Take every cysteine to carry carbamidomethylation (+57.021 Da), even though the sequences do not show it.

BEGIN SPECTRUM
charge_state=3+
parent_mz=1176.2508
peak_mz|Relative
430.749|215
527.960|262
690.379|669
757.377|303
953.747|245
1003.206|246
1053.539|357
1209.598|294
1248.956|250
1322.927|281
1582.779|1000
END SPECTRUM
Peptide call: NNSLGMIRWEQLAFLGNPEFGVEFSPIDFAK (prob. 0.60)
Precursor neutral mass: 3525.731 Da
Interpreted peaks: 690.379 -> y6 | 1053.539 -> y9 | 1209.598 -> y11 | 1582.779 -> y14 | 757.377 -> b13^2+

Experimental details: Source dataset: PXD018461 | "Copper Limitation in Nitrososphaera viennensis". Species of origin: Nitrososphaera viennensis EN76. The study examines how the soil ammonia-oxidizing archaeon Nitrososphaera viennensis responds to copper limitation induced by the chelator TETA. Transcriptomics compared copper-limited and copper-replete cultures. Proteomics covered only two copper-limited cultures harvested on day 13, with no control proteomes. Conditions of this sample: strain: EN76; material: cells; treatment: copper limitation (TETA chelator); time: 13 days; extract: TRIzol protein extract. Cleaved with trypsin. Instrument | Q Exactive Plus. Peaks come from MaxQuant's processed lists, in which most multiply charged fragments are given as 1+.